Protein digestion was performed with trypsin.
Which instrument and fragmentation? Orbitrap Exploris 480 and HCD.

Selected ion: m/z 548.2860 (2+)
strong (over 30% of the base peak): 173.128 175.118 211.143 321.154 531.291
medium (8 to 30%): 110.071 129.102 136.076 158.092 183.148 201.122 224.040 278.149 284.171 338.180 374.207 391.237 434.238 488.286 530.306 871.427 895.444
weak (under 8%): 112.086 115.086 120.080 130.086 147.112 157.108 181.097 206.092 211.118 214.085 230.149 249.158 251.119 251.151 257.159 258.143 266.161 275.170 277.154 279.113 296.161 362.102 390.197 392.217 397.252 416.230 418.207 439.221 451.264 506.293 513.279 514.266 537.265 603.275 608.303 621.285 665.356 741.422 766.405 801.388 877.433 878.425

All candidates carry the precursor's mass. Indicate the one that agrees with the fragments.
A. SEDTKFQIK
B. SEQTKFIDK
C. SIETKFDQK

The answer is C, SIETKFDQK.

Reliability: secure, 99%
Matched peaks:
ion	m/z
a2	173.128
y1-H2O	129.102
y7	895.444
b2	201.122
y6	766.405
y2-NH3	258.143
y1	147.112
y1-NH3	130.086
y4	537.265
y2-H2O	257.159
y2	275.170
y7-H2O	877.433
y3	390.197
immonium F	120.080
y7-H2O++	439.221
y5	665.356
y7-NH3	878.425